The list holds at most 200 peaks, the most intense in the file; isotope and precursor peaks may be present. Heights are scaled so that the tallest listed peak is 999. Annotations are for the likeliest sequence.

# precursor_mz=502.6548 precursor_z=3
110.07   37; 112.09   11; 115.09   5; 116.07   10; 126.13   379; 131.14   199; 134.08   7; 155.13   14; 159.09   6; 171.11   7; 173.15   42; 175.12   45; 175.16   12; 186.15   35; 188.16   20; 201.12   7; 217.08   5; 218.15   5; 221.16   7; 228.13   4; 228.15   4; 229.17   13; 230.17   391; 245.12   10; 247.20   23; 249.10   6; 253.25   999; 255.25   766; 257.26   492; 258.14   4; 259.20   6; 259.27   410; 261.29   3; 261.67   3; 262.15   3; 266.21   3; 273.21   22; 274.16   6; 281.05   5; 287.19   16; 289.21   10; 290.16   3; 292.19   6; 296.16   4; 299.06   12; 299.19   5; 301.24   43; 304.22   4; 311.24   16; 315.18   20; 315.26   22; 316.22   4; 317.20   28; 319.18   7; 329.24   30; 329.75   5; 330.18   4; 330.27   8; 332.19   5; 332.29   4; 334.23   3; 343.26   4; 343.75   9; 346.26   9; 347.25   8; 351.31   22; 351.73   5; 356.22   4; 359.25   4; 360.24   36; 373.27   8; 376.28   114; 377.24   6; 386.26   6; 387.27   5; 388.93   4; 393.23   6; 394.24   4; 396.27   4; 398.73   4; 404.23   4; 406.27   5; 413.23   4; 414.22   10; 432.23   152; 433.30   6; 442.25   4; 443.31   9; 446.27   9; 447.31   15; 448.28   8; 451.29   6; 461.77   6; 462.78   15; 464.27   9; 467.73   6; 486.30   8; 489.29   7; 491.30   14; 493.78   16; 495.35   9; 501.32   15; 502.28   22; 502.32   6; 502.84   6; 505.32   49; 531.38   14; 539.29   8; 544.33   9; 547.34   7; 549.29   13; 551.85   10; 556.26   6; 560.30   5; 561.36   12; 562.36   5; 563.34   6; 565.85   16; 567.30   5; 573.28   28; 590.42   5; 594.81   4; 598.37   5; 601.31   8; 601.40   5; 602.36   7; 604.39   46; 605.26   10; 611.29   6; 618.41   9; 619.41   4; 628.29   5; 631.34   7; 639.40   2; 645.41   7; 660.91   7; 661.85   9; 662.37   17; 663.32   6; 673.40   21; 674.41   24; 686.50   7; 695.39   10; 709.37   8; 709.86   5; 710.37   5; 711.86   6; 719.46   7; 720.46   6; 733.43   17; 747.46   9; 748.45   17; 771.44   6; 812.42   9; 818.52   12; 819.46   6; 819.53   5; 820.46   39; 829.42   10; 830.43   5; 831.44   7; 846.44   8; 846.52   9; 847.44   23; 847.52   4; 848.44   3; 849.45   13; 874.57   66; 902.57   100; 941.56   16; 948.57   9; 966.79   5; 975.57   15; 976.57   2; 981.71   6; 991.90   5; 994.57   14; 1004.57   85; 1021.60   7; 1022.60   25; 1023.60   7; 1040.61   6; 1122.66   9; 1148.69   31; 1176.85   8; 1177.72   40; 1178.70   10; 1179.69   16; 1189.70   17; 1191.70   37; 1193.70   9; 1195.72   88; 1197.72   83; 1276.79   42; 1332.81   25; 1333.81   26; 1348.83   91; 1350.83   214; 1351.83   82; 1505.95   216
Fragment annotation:
mz,ion
376.28,y1 +K[TMT6plex]
505.32,y2 +E
604.39,y3 +V
733.43,y4 +E
820.46,y5 +S
274.16,y5³⁺
1177.72,y6 +K[TMT6plex]
329.24,b1 +[TMT6plex]-V
686.50,b2 +K[TMT6plex]
343.75,b2²⁺
387.27,b3²⁺ +S
902.57,b4 +E
565.85,b6²⁺ +VE
359.25,y1-NH3
301.24,a1
874.57,a4
1505.95,prec
230.17,whole tag
126.13,reporter
131.14,reporter
Ranking:
1. [TMT6plex]-VK[TMT6plex]SEVEK[TMT6plex] [90%]
Modifications: a TMT 6/10/11-plex tag on the N-terminus, a TMT 6/10/11-plex tag on K2 and a TMT 6/10/11-plex tag on K7 | Calculated monoisotopic mass: 1504.9433 Da | Mass error: -0.5 ppm | Share of listed intensity explained: 25% | Backbone bonds with an ion: 6 of 6 | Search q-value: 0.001

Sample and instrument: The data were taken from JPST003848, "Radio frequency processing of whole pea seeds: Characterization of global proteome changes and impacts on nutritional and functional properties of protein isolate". In terms of species, the sample is from Lathyrus oleraceus subsp. oleraceus. The sample: material: seed protein isolate. Digestion was done with trypsin. Measured on Q Exactive.